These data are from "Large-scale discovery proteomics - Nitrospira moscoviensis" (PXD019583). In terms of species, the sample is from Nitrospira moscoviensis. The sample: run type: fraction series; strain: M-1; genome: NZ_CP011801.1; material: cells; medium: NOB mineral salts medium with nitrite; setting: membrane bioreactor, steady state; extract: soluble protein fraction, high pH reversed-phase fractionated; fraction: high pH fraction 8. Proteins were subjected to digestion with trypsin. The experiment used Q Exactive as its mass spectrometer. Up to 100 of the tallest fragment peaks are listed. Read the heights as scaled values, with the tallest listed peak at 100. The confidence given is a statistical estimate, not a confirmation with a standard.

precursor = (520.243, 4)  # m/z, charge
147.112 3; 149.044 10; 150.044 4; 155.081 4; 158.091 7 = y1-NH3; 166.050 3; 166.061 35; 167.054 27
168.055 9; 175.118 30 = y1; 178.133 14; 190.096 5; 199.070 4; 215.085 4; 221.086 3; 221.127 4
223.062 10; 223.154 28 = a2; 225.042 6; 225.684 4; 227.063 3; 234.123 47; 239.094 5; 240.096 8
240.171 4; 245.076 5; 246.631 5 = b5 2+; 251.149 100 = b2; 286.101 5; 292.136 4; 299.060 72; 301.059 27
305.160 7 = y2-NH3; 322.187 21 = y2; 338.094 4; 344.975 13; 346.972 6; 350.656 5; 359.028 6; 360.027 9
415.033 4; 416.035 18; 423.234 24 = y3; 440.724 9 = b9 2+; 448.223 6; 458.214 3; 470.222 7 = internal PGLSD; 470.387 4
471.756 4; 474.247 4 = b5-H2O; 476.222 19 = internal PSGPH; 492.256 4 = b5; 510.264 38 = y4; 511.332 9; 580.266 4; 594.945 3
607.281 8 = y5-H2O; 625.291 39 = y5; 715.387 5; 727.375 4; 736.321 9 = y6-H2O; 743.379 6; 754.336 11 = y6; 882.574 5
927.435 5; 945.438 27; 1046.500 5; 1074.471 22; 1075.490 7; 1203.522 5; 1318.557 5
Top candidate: LHPSGPHPGLSDEEDSTFR (secure, 99%)
Chemical formula: C89H132N26O32
Calculated mass: 2076.9501 Da
Matched intensity: 41%
Bonds covered: 9 of 18
Protein: Uncharacterized protein (NITMOv2_3097, A0A0K2GEW9)
Protein's organism: Nitrospira moscoviensis
Order not shown by the fragments: L1-H2, P3-G5, P6-G9, L10-E13